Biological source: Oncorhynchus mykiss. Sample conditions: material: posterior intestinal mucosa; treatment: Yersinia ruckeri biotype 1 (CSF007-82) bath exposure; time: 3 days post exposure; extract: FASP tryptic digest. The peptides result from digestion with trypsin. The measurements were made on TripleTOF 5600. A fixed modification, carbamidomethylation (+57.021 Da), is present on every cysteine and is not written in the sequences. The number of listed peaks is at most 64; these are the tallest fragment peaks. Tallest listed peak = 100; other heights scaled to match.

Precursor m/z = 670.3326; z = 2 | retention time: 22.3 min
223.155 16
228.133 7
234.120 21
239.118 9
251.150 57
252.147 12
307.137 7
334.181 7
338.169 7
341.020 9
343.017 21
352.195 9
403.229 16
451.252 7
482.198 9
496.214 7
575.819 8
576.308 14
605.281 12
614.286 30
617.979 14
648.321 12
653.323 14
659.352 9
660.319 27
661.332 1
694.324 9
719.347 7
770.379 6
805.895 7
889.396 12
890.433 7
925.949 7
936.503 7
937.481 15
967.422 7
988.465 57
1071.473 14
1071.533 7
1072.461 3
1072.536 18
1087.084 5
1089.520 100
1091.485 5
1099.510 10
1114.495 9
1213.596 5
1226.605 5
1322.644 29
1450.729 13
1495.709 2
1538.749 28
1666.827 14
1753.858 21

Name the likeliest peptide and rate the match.
LHTVNDQEVER (firm, 99%)

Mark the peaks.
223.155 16 a2
228.133 7 unassigned
234.120 21 unassigned
239.118 9 unassigned
251.150 57 b2
252.147 12 unassigned
307.137 7 unassigned
334.181 7 b3-H2O
338.169 7 unassigned
341.020 9 unassigned
343.017 21 unassigned
352.195 9 b3
403.229 16 y3
451.252 7 unassigned
482.198 9 unassigned
496.214 7 unassigned
575.819 8 unassigned
576.308 14 unassigned
605.281 12 y10-NH3²⁺
614.286 30 unassigned
617.979 14 unassigned
648.321 12 unassigned
653.323 14 unassigned
659.352 9 unassigned
660.319 27 y5
661.332 1 precursor-H2O²⁺
694.324 9 unassigned
719.347 7 unassigned
770.379 6 unassigned
805.895 7 unassigned
889.396 12 y7
890.433 7 unassigned
925.949 7 unassigned
936.503 7 unassigned
937.481 15 unassigned
967.422 7 unassigned
988.465 57 y8
1071.473 14 unassigned
1071.533 7 unassigned
1072.461 3 unassigned
1072.536 18 unassigned
1087.084 5 unassigned
1089.520 100 y9
1091.485 5 unassigned
1099.510 10 unassigned
1114.495 9 unassigned
1213.596 5 unassigned
1226.605 5 unassigned
1322.644 29 unassigned
1450.729 13 unassigned
1495.709 2 unassigned
1538.749 28 unassigned
1666.827 14 unassigned
1753.858 21 unassigned

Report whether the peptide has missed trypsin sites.
Count: 0.

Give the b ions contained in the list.
b2 and b3.

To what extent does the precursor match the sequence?
The deviation from the calculated m/z of 670.3337 is -1.6 ppm.